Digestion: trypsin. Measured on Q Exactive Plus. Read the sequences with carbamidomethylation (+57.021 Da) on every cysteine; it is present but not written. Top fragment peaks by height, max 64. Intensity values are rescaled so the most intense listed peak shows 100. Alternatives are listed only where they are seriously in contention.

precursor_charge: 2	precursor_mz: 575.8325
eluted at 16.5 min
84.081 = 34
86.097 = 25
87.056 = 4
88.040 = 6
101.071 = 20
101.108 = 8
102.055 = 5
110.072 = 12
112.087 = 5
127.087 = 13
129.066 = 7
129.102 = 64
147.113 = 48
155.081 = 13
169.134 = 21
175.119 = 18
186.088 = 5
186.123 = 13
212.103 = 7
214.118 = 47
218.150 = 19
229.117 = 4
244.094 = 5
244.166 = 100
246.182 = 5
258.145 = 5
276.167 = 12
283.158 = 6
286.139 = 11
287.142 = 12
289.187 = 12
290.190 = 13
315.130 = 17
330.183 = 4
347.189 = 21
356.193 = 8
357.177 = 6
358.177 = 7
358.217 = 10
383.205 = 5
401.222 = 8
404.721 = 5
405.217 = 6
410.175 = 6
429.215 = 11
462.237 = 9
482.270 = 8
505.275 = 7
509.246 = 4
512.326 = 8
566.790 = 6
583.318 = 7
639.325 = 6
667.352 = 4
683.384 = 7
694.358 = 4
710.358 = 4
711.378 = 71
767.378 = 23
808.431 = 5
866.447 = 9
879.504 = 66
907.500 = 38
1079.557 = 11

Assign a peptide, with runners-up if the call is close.
1. RPEVTQPVPK | 99%

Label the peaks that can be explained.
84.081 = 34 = Imm-K-NH3
86.097 = 25 = unknown
87.056 = 4 = unknown
88.040 = 6 = unknown
101.071 = 20 = Imm-Q
101.108 = 8 = Imm-K
102.055 = 5 = Imm-E
110.072 = 12 = unknown
112.087 = 5 = Imm-R-NH3
127.087 = 13 = unknown
129.066 = 7 = unknown
129.102 = 64 = y1-H2O
147.113 = 48 = y1
155.081 = 13 = unknown
169.134 = 21 = unknown
175.119 = 18 = unknown
186.088 = 5 = unknown
186.123 = 13 = unknown
212.103 = 7 = unknown
214.118 = 47 = unknown
218.150 = 19 = unknown
229.117 = 4 = internal EV
244.094 = 5 = unknown
244.166 = 100 = y2
246.182 = 5 = unknown
258.145 = 5 = unknown
276.167 = 12 = unknown
283.158 = 6 = b5-H2O++
286.139 = 11 = unknown
287.142 = 12 = unknown
289.187 = 12 = unknown
290.190 = 13 = unknown
315.130 = 17 = unknown
330.183 = 4 = unknown
347.189 = 21 = b6-H2O++
356.193 = 8 = b6++
357.177 = 6 = unknown
358.177 = 7 = unknown
358.217 = 10 = unknown
383.205 = 5 = b3
401.222 = 8 = unknown
404.721 = 5 = b7++
405.217 = 6 = unknown
410.175 = 6 = unknown
429.215 = 11 = unknown
462.237 = 9 = unknown
482.270 = 8 = b4
505.275 = 7 = unknown
509.246 = 4 = unknown
512.326 = 8 = unknown
566.790 = 6 = unknown
583.318 = 7 = b5
639.325 = 6 = unknown
667.352 = 4 = unknown
683.384 = 7 = a6
694.358 = 4 = b6-NH3
710.358 = 4 = unknown
711.378 = 71 = b6
767.378 = 23 = unknown
808.431 = 5 = b7
866.447 = 9 = unknown
879.504 = 66 = a8
907.500 = 38 = b8
1079.557 = 11 = unknown

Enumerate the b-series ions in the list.
b3, b4, b5, b6, b7 and b8.